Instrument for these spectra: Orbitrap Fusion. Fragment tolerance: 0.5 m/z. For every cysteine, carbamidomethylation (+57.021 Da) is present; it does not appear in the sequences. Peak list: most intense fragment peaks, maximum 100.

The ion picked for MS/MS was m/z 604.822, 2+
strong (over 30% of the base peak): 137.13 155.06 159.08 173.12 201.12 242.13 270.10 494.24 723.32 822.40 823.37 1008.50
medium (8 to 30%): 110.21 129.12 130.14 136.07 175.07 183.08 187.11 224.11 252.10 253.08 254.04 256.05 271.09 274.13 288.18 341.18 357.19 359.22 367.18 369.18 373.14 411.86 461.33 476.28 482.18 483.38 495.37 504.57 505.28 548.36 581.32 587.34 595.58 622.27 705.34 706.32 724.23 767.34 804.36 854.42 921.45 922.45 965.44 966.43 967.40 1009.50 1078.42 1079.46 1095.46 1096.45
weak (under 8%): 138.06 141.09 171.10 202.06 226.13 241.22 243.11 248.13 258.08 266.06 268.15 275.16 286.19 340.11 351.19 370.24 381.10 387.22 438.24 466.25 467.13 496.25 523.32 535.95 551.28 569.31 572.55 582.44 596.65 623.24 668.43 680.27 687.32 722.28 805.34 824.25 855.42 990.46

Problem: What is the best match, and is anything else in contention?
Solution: LSSVVTQHDSK(+8)
How sure: very strong, 99%

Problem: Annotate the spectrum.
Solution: 137.13 = y1-H2O, 155.06 = y1, 173.12 = a2, 183.08 = b2-H2O, 201.12 = b2, 224.11 = y2-H2O, 242.13 = y2, 270.10 = b3-H2O, 288.18 = b3, 340.11 = y3-NH3, 357.19 = y3, 359.22 = a4, 369.18 = b4-H2O, 370.24 = b4-H2O+i, 387.22 = b4, 411.86 = y7^2, 461.33 = y8^2, 494.24 = y4, 495.37 = y4+i, 548.36 = y10^2, 569.31 = b6-H2O, 587.34 = b6, 622.27 = y5, 623.24 = y5+i, 705.34 = y6-H2O, 723.32 = y6, 724.23 = y6+i, 804.36 = y7-H2O, 822.40 = y7, 823.37 = y7+i, 921.45 = y8, 922.45 = y8+i, 990.46 = y9-H2O, 1008.50 = y9, 1009.50 = y9+i, 1095.46 = y10, 1096.45 = y10+i

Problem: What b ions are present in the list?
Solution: b2, b3, b4 and b6.

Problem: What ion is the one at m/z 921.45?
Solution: The signal at m/z 921.45 corresponds to y8, namely the last 8 residues (VVTQHDSK), charge 1+.

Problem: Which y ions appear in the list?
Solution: y1, y2, y3, y4, y5, y6, y7, y8, y9 and y10.